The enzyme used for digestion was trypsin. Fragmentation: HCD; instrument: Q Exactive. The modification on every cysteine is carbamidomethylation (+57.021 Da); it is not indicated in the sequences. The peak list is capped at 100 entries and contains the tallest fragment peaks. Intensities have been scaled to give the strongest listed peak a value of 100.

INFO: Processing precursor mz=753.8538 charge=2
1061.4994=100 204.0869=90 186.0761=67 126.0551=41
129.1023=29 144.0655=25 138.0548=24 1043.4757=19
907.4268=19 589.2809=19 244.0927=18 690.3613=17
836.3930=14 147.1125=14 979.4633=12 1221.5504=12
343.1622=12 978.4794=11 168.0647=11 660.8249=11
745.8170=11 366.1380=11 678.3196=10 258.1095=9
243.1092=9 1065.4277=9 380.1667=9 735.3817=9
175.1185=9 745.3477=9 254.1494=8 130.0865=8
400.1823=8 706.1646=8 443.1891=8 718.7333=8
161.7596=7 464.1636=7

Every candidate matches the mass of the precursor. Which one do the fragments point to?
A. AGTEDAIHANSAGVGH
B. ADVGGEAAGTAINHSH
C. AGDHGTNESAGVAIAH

ADVGGEAAGTAINHSH, labeled B. For the b and y ions, the match counts are 0 for A, 10 for B and 1 for C.

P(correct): 99%
Marked peaks:
ion	m/z
y2	243.1092
y3	380.1667
y6	678.3196
y8	836.3930
y9	907.4268
y10	978.4794
y13	1221.5504
y14++	660.8249
b4	343.1622
b5	400.1823
y5-H2O	589.2809
prec-NH3++	745.3477